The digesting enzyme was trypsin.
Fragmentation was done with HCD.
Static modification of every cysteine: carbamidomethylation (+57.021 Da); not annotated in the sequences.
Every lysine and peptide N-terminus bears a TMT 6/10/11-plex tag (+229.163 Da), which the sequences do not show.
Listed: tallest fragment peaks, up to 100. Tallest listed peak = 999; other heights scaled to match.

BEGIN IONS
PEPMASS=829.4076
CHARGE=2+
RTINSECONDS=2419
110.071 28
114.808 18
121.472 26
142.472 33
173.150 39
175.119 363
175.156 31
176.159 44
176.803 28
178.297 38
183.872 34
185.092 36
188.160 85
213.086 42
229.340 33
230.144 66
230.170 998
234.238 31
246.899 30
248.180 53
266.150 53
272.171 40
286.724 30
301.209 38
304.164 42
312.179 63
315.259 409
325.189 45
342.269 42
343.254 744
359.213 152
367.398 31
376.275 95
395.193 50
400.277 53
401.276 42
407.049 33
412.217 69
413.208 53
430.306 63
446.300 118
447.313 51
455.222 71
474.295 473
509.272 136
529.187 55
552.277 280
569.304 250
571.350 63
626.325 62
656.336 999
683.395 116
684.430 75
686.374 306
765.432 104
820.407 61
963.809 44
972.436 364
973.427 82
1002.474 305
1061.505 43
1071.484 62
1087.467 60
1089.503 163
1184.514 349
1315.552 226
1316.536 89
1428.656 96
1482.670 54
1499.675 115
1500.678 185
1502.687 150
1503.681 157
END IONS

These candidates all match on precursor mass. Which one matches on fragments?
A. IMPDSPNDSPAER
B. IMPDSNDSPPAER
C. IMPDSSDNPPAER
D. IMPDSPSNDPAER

B
Ion types: b and y; matched: 10 for A, 14 for B, 12 for C and 10 for D.

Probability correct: 0.99
Ions assigned: y1 +R 175.119, y2 +E 304.164, y5 +PPA 569.304, y6 +S 656.336, y9 +SND 972.436, y10 +D 1087.467, y11 +P 1184.514, y12 +M 1315.552, b1 +I 343.254, b2 +M 474.295, b3 +P 571.350, b4 +D 686.374, b7 +SND 1002.474, b8 +S 1089.503, y4-NH3 455.222, y5-NH3 552.277, a1 315.259, a2 446.300, parent-H2O++ 820.407, int. SP 185.092, int. PD 213.086, int. PPA 266.150, int. PPAE 395.193, int. PDSND 529.187, whole tag 230.170